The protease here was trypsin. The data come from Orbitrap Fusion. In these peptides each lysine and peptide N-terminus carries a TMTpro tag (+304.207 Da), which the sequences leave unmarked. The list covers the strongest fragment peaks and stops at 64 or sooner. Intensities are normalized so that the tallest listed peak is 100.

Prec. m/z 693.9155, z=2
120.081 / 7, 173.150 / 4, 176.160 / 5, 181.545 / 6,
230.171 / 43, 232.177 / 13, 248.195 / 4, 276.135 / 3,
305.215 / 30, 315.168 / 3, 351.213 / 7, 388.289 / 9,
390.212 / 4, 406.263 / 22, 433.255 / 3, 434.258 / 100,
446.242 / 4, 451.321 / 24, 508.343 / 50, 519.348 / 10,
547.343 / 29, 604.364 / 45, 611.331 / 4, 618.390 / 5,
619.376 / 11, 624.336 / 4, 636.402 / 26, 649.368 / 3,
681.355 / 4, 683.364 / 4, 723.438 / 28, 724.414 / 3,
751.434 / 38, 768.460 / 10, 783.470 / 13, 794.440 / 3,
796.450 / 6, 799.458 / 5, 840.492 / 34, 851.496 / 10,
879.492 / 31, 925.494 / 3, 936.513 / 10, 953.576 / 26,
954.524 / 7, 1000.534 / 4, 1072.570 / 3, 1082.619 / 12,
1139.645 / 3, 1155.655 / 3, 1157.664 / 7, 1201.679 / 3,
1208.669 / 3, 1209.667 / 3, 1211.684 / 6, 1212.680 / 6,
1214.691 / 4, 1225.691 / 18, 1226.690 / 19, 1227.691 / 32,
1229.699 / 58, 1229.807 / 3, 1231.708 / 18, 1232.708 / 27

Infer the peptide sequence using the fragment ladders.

Charge 2+ and m/z 693.9155 put the neutral mass of the precursor at 1385.816 Da.

The y-ion series, read from the C-terminus, with a start of 19.018 (water plus a proton):
y1 451.321: +432.303 = K(+304.21)
y2 508.343: +57.022 = G
y3 636.402: +128.059 = Q
y4 783.470: +147.068 = F
y5 840.492: +57.022 = G
y6 953.576: +113.084 = L/I
Last y -> MH+ (whole peptide): 433.25 = E with the terminal +304.21

b series, N-terminal end first, starting from the mass of a proton (1.007):
b1 434.258: +433.251 = E with the terminal +304.21
b2 547.343: +113.085 = L/I
b3 604.364: +57.021 = G
b4 751.434: +147.070 = F
b5 879.492: +128.058 = Q
b6 936.513: +57.021 = G
MH+ less water exceeds the last b ion by 432.30, corresponding to K(+304.21)

Match = ELGFQGK, mass (calc.) = 1385.816 Da. Note that the steps do not separate L from I.

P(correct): 0.99
Ions assigned:
120.081	immonium F
276.135	int(FQ)
305.215	intact tag
406.263	a1
434.258	b1
446.242	int(LGFQ)
451.321	y1
508.343	y2
519.348	a2
547.343	b2
604.364	b3
618.390	y3-18
619.376	y3-17
636.402	y3
723.438	a4
751.434	b4
783.470	y4
840.492	y5
851.496	a5
879.492	b5
936.513	b6
953.576	y6